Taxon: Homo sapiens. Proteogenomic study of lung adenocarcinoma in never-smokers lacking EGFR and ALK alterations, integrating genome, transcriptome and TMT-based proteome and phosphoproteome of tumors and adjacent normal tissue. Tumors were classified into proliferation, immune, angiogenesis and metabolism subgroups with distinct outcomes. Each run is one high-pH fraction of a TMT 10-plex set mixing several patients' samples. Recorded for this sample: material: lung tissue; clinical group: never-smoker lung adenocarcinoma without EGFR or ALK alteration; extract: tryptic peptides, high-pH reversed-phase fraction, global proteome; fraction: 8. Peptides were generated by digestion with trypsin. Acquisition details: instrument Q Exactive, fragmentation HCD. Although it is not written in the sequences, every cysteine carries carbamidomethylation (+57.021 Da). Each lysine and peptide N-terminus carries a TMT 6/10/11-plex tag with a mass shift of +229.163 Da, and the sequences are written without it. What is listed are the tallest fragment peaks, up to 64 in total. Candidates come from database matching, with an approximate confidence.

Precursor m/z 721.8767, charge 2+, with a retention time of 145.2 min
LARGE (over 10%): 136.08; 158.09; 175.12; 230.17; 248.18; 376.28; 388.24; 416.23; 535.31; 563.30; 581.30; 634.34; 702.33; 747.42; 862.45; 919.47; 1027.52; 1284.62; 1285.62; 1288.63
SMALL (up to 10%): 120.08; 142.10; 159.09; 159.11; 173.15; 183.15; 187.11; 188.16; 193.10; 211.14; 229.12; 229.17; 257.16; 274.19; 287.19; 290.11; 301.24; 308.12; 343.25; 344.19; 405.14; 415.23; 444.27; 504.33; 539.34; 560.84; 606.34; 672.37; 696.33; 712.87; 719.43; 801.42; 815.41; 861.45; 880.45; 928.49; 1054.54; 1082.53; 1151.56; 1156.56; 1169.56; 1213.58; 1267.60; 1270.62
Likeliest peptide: GEFAIDGYSVR (near certain)
PTMs: only the fixed ones; Error: -1.1 ppm; Matched intensity: 70%; Taxon: Homo sapiens; Neutral mass: 1441.739 Da
Annotation:
175.12 y1
274.19 y2
581.30 y5
696.33 y6
880.45 y8
1027.52 y9
1156.56 y10
287.19 b1
416.23 b2
563.30 b3
634.34 b4
747.42 b5
862.45 b6
919.47 b7
1082.53 b8
1169.56 b9
158.09 y1-NH3
257.16 y2-NH3
344.19 y3-NH3
1151.56 b9-H2O
388.24 a2
535.31 a3
606.34 a4
719.43 a5
1054.54 a8
712.87 parent-H2O 2+
159.11 SV-CO internal
187.11 SV internal
229.12 ID internal
290.11 GYS-H2O internal
308.12 GYS internal
120.08 immonium F
136.08 immonium Y
230.17 cleaved tag